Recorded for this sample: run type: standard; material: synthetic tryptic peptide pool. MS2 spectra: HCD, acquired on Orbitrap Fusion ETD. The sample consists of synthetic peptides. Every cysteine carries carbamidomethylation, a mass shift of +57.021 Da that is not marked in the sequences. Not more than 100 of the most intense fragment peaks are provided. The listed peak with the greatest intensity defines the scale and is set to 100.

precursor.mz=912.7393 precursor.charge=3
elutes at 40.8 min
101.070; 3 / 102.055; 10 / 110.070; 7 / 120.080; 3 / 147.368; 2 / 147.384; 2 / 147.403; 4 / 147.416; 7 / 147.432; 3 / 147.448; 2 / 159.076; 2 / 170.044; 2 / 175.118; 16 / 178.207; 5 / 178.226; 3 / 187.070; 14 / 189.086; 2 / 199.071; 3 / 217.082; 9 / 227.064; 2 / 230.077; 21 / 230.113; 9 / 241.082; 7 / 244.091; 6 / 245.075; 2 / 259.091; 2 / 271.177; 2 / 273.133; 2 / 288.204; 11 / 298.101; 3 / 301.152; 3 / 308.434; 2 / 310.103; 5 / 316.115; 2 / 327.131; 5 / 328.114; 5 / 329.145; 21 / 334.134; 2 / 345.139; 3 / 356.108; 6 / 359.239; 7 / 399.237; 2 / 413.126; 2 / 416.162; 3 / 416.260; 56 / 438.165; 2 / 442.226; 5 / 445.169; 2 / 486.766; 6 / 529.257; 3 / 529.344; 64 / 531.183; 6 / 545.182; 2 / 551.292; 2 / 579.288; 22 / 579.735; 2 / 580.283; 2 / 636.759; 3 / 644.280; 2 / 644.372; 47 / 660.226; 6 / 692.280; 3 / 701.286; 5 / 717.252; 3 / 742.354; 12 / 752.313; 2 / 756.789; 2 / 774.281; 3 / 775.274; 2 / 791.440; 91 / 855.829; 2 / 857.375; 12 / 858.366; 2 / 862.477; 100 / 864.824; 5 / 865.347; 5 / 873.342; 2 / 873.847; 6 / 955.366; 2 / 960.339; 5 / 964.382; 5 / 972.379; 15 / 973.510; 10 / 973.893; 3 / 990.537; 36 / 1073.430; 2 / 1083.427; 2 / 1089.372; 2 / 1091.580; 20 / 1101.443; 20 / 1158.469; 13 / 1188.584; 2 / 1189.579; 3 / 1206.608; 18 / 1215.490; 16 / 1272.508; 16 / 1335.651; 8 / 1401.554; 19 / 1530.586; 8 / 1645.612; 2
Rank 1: DNVIHYDDEGGGEEDTQAFDIGALR
Confidence: 99%
Modified residues: none; Formula: C115H170N32O46; Calculated mass: 2735.1947 Da; Error: +0.5 ppm; Measured neutral mass: 2735.196 Da; Order not fixed by the main ion series: D1-N2, D8-E9
Peaks accounted for: 101.070: imm(Q); 102.055: imm(E); 110.070: imm(H); 120.080: imm(F); 159.076: internal-EG-CO; 175.118: y1; 187.070: internal-EG; 189.086: internal-DT-CO; 199.071: internal-DT-H2O; 217.082: internal-DT; 227.064: internal-DE-H2O; 230.077: b2; 230.113: internal-TQ; 241.082: internal-EE-H2O; 244.091: internal-EGG; 245.075: internal-DE; 259.091: internal-EE; 271.177: y2-NH3; 288.204: y2; 298.101: internal-GEE-H2O; 301.152: a3; 316.115: internal-GEE; 327.131: internal-DTQ-H2O; 329.145: b3; 334.134: internal-AFD; 345.139: internal-DTQ; 359.239: y3; 399.237: y4-NH3; 416.162: internal-HYD; 416.260: y4; 442.226: b4; 486.766: y9-H2O++; 529.344: y5; 531.183: internal-HYDD; 551.292: a5; 579.288: b5; 579.735: b10++; 580.283: b5 iso1; 636.759: b12++; 644.372: y6; 692.280: b13-H2O++; 701.286: b13++; 742.354: b6; 756.789: b14-H2O++; 791.440: y7; 857.375: b7; 858.366: b7 iso1; 862.477: y8; 864.824: b16-H2O++; 873.847: b16++; 955.366: b8-NH3; 964.382: b18-H2O++; 973.510: y9-NH3; 990.537: y9; 1083.427: b9-H2O; 1091.580: y10; 1101.443: b9; 1158.469: b10; 1189.579: y11-NH3; 1206.608: y11; 1215.490: b11; 1272.508: b12; 1335.651: y12; 1401.554: b13; 1530.586: b14; 1645.612: b15